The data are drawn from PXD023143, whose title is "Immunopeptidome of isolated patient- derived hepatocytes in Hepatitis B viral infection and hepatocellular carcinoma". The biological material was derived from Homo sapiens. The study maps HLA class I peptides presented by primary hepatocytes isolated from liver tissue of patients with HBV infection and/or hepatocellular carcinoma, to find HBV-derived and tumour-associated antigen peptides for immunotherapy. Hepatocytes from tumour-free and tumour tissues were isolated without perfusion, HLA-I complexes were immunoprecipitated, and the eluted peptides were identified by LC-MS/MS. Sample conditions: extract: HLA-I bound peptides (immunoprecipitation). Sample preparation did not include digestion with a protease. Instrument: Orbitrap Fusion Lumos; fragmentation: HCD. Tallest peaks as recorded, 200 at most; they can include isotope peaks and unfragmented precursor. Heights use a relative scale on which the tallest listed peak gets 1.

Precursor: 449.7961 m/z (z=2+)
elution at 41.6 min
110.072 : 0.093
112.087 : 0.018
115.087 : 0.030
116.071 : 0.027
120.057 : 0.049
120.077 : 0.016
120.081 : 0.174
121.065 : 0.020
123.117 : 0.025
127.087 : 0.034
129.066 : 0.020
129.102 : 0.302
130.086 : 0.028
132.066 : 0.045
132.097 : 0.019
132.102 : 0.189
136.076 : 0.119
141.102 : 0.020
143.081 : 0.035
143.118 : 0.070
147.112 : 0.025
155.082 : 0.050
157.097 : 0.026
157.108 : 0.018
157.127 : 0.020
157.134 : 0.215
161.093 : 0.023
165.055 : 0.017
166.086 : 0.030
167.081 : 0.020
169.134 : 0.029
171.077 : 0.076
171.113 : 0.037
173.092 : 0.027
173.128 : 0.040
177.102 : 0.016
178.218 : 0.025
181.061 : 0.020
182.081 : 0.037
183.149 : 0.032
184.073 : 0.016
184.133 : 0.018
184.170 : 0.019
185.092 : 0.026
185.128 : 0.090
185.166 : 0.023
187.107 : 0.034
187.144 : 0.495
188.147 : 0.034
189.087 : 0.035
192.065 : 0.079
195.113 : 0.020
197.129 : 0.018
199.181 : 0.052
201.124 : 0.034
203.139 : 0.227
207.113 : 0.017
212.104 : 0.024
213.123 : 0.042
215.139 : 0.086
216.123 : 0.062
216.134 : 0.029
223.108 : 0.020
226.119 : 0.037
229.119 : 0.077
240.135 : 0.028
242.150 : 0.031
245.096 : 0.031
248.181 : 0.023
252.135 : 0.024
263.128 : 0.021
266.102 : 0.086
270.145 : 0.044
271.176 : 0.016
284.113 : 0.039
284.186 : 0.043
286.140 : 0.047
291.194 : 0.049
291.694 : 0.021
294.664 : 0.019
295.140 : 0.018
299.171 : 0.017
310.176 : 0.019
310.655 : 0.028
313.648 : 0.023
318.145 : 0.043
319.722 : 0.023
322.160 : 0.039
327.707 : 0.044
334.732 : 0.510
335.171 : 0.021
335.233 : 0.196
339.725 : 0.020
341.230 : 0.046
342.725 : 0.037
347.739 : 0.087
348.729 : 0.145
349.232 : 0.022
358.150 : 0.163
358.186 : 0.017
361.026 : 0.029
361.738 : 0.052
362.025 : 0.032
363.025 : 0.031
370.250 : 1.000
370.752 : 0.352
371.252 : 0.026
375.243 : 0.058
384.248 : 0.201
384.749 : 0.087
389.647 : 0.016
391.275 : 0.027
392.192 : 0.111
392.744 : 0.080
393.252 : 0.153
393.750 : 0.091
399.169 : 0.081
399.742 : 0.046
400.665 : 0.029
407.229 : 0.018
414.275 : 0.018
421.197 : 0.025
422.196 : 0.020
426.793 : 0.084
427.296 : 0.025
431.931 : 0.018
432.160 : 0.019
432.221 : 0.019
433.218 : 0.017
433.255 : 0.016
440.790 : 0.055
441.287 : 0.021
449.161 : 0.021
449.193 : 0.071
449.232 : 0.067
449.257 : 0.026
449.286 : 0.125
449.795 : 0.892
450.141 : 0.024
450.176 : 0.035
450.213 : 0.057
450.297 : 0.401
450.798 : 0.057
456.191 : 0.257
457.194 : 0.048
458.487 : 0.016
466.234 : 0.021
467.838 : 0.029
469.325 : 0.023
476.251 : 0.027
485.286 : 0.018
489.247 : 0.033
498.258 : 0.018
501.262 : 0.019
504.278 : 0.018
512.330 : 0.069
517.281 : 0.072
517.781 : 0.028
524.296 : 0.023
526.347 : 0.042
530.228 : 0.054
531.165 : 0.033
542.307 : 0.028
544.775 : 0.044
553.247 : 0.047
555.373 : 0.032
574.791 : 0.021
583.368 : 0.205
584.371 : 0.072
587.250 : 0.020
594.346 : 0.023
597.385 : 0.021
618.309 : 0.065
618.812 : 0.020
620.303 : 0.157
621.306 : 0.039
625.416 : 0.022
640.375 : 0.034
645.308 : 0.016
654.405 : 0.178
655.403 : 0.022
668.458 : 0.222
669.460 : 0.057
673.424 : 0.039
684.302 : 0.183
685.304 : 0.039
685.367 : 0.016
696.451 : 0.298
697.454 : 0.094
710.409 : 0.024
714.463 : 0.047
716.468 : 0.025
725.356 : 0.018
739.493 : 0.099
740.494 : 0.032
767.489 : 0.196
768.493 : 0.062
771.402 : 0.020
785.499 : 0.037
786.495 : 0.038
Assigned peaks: 132.102 -> y1 +L, 203.139 -> y2 +A, 714.463 -> y7, 414.275 -> y8(2+) +L, 185.128 -> b2 +AL, 341.230 -> b3 +R, 469.325 -> b4 +K, 526.347 -> b5 +G, 583.368 -> b6 +G, 696.451 -> b7 +L, 348.729 -> b7(2+), 767.489 -> b8 +A, 384.248 -> b8(2+), 339.725 -> b7-H2O(2+), 375.243 -> b8-H2O(2+), 157.134 -> a2, 555.373 -> a6, 668.458 -> a7, 739.493 -> a8, 440.790 -> p-H2O(2+), 449.795 -> p(2+), 242.150 -> int GLA, 299.171 -> int GGLA, 112.087 -> imm. R-NH3, 349.232 -> b7(2+) 13C, 384.749 -> b8(2+) 13C, 584.371 -> b6 13C, 669.460 -> a7 13C, 697.454 -> b7 13C, 740.494 -> a8 13C, 768.493 -> b8 13C
Ranked matches:
1. ALRKGGLAL (0.99)
Elemental formula: C40H75N13O10
Theoretical neutral mass: 897.5760 Da
Precursor mass error: +1.8 ppm
Backbone bonds with an ion: 8 of 8
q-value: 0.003
From protein: Insulin-like growth factor-binding protein complex acid labile subunit (IGFALS, P35858)
Protein positions: 2-10